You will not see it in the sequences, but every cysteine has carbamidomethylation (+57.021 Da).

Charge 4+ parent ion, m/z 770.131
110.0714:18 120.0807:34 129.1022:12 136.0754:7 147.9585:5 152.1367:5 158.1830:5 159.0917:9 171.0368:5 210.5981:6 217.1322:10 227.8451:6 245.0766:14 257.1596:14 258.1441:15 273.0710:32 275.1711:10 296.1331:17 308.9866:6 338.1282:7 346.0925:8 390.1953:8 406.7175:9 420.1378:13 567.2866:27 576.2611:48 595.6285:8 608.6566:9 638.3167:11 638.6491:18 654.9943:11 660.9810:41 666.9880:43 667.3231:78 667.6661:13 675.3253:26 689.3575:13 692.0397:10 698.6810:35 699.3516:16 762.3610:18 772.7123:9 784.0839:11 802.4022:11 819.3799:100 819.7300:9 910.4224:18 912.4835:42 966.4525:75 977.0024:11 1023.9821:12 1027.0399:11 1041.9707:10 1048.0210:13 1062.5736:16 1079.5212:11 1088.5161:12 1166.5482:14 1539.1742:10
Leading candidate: TGHTAVVEDVSWHLLHESLFGSVADDQK
Conf.: 90%
Chemical formula: C136H205N37O45 | Backbone bonds with an ion: 12 of 27 | From protein: Histone-binding protein RBBP4 (RBBP4, Q09028) | Location: 224-251 | Protein's organism: Homo sapiens | Observed mass: 3076.495 Da
Annotation:
110.0714 18 imm. H
120.0807 34 imm. F
129.1022 12 y1-H2O
136.0754 7 ?
147.9585 5 ?
152.1367 5 ?
158.1830 5 ?
159.0917 9 imm. W
171.0368 5 ?
210.5981 6 ?
217.1322 10 ?
227.8451 6 ?
245.0766 14 internal ED
257.1596 14 y2-H2O
258.1441 15 y2-NH3
273.0710 32 ?
275.1711 10 y2
296.1331 17 b3
308.9866 6 ?
338.1282 7 ?
346.0925 8 ?
390.1953 8 y3
406.7175 9 ?
420.1378 13 ?
567.2866 27 b6
576.2611 48 y5
595.6285 8 ?
608.6566 9 ?
638.3167 11 ?
638.6491 18 ?
654.9943 11 ?
660.9810 41 ?
666.9880 43 b18+++
667.3231 78 b18+++ isotope
667.6661 13 ?
675.3253 26 y6
689.3575 13 ?
692.0397 10 ?
698.6810 35 ?
699.3516 16 ?
762.3610 18 y7
772.7123 9 b21+++
784.0839 11 ?
802.4022 11 ?
819.3799 100 y8
819.7300 9 ?
910.4224 18 b9
912.4835 42 ?
966.4525 75 y9
977.0024 11 ?
1023.9821 12 ?
1027.0399 11 ?
1041.9707 10 ?
1048.0210 13 ?
1062.5736 16 ?
1079.5212 11 y10
1088.5161 12 ?
1166.5482 14 y11
1539.1742 10 ?

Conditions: Source species: Homo sapiens. Spectra were acquired by HCD fragmentation.